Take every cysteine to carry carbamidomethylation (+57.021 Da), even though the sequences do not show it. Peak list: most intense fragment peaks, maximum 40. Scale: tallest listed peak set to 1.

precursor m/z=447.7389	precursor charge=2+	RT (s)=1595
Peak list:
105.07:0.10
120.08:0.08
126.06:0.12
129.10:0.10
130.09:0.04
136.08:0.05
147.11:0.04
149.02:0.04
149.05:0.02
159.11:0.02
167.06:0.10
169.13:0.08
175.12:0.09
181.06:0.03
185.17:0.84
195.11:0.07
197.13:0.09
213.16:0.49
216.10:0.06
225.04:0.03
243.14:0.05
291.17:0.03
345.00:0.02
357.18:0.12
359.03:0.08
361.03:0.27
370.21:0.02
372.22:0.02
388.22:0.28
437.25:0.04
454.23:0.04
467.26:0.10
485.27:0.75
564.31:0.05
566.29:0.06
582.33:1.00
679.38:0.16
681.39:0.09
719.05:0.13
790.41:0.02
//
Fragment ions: {"y1": 175.12, "y3": 437.25, "y4": 566.29, "y5": 679.38, "b2": 216.10, "y6-NH3": 790.41, "imm Y": 136.08}
Assignment: SQLEYVR, 90%
Molecular formula: C39H63N11O13
Calculated monoisotopic mass: 893.4607 Da
Mass error: +2.9 ppm
Explained intensity: 8%
Backbone bonds with an ion: 4 of 6
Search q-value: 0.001
Protein match: Signal peptidase I (TPE_0976, S5ZLL5)
Protein positions: 305-311
Order taken from the database: S1-Q2, Y5-V6
Probable second peptide in the scan: VIVPPPGSK, 2+, precursor 447.28. Ions: y1 147.11, b2 213.16, y3 291.17, y4 388.22, y5 485.27, y6 582.33, y7 681.39

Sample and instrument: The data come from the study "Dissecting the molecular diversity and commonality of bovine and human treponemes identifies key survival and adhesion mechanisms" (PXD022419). Sample details: organism: Treponema pedis; material: cell pellet. Protein cleavage by trypsin. Acquisition was done on Q Exactive.